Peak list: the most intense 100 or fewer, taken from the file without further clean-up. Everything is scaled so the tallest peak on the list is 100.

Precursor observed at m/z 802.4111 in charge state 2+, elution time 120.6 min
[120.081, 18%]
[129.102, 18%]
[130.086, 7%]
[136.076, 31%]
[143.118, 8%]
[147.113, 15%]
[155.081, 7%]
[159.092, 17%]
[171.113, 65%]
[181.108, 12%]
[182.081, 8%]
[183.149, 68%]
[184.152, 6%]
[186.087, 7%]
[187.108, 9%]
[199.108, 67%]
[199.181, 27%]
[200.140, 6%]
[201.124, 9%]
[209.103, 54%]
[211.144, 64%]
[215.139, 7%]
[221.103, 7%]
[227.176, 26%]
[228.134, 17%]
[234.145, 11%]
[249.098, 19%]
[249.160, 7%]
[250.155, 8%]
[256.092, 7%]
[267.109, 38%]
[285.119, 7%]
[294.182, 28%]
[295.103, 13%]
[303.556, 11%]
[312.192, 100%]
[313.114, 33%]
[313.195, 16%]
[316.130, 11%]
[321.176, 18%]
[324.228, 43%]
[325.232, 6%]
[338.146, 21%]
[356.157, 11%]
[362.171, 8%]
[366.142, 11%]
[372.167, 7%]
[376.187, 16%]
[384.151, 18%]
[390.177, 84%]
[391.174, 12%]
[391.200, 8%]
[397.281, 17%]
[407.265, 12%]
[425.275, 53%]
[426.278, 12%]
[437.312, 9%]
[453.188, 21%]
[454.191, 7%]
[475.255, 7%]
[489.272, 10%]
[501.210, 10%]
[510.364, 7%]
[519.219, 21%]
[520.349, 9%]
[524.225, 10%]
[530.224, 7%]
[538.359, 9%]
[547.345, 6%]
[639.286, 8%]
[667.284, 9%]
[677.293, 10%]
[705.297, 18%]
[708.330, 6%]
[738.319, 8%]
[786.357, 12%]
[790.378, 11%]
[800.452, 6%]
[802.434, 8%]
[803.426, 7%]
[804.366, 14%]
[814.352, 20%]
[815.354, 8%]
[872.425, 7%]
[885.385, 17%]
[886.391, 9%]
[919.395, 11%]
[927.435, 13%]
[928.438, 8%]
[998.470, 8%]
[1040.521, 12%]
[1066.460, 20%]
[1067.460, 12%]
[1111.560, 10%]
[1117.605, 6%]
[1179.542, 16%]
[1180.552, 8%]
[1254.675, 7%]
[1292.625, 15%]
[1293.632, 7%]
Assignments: 312.19 is b3+; 390.18 is y3+; 199.11 is b2+; 171.11 is a2+; 425.28 is b4+; 324.23 is int. PIL; 136.08 is immonium Y; 294.18 is b3-H2O+; 338.15 is int. EHA; 453.19 is int. WEH; 519.22 is y4+; 1066.46 is y8+; 705.30 is y5+; 120.08 is immonium F; 397.28 is a4+; 159.09 is immonium W; 376.19 is int. LFD; 313.20 is b3+ M+1; 1179.54 is y9+; 1292.63 is y10+; 804.37 is y6+; 426.28 is b4+ M+1; 786.36 is y6-H2O+; 1067.46 is y8+ M+1; 407.27 is b4-H2O+; 919.40 is y7+; 501.21 is y4-H2O+; 524.23 is int. WEHA; 489.27 is int. LLFD; 437.31 is int. PILL; 520.35 is b5-H2O+; 538.36 is b5+; 1180.55 is y9+ M+1; 362.17 is int. FDV; 182.08 is y1+; 454.19 is int. WEH M+1; 510.36 is a5+; 530.22 is int. DVWE; 372.17 is y3-H2O+; 1293.63 is y10+ M+1; 475.26 is int. LFDV; 325.23 is int. PIL M+1; 800.45 is b7+
Peptide call: TPILLFDVWEHAY (prob. 99%)
Modified residues: none | Formula: C79H110N16O20 | Monoisotopic mass: 1602.8082 Da | Bonds covered: 10 of 12 | Taxon: Staphylococcus aureus | Precursor neutral mass: 1602.808 Da | Cleavage: one end was not made by the enzyme | Order not fixed by the main ion series: T1-P2, H11-A12

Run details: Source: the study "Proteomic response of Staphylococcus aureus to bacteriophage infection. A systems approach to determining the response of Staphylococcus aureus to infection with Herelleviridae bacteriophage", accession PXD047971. Species of origin: Staphylococcus aureus. Conditions of this sample: strain: SA191REV (sequence type 239); material: cells; medium: LB. Peptides were generated by digestion with trypsin. Spectrometer: Q Exactive HF.